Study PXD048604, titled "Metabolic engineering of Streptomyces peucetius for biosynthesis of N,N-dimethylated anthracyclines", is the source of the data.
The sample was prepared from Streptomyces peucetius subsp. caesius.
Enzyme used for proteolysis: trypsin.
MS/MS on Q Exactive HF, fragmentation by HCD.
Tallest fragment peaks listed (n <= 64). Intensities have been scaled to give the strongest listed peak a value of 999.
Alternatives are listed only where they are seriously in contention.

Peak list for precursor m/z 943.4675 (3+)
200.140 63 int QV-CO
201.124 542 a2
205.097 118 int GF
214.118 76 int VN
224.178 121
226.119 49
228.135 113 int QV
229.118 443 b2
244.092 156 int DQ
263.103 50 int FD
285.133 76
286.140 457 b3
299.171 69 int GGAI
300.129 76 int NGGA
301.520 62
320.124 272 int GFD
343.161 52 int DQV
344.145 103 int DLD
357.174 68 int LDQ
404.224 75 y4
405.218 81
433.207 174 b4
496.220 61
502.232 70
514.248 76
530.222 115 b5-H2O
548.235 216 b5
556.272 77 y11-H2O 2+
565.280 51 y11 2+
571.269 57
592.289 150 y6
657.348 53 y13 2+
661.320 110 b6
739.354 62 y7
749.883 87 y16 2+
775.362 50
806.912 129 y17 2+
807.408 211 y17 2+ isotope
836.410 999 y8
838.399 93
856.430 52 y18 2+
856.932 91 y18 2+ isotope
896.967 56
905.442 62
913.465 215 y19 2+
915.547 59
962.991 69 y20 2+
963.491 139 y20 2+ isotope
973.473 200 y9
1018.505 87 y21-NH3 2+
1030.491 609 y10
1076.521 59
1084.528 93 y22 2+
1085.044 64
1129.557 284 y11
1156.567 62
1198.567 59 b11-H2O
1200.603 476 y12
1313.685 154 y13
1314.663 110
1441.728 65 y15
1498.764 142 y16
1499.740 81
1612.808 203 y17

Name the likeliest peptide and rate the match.
DLGFDLDQVNVNGGAIAVGHPFGMTGAR
Estimated probability: 99%

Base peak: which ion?
Ion: y8. m/z: 836.410. Corresponds to the last 8 residues (PFGMTGAR), charge 1+.

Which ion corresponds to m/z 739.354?
The ion y7 gives the peak at m/z 739.354; it corresponds to the last 7 residues (FGMTGAR), charge 1+.

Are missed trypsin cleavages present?
It has none.